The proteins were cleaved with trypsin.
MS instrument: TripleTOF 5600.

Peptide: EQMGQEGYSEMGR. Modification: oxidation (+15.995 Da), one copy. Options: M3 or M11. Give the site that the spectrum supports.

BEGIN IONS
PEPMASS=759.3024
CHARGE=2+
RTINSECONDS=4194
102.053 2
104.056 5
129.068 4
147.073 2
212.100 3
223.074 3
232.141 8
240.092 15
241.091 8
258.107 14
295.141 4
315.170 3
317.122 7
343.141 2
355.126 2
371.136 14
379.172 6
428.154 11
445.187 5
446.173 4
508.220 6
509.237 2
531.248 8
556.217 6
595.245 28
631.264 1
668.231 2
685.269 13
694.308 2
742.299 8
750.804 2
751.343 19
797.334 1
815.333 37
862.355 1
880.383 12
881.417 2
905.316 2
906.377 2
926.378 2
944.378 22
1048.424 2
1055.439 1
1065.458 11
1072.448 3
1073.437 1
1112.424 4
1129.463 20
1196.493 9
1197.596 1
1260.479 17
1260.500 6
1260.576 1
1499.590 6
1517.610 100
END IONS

EQMGQEGYSEM[+15.9949]GR, with M11 as the site. M11, not M3, is consistent with y5 at 595.245, y7 at 815.333 and y8 at 944.378.

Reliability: almost certain, 99%
Peaks accounted for: 1517.610 = parent, 815.333 = y7, 595.245 = y5, 944.378 = y8, 1129.463 = y10, 751.343 = y7-64, 258.107 = b2, 371.136 = b3-18, 685.269 = b6-18, 880.383 = y8-64, 428.154 = b4-18, 1065.458 = y10-64, 232.141 = y2, 379.172 = y3, 508.220 = y4, 1260.500 = y11, 556.217 = b5-18, 445.187 = QMGQ internal, 104.056 = Imm-M, 446.173 = b4, 1112.424 = y10-17, 1072.448 = y9, 750.804 = parent-17^2+, 926.378 = y8-18, 797.334 = y7-18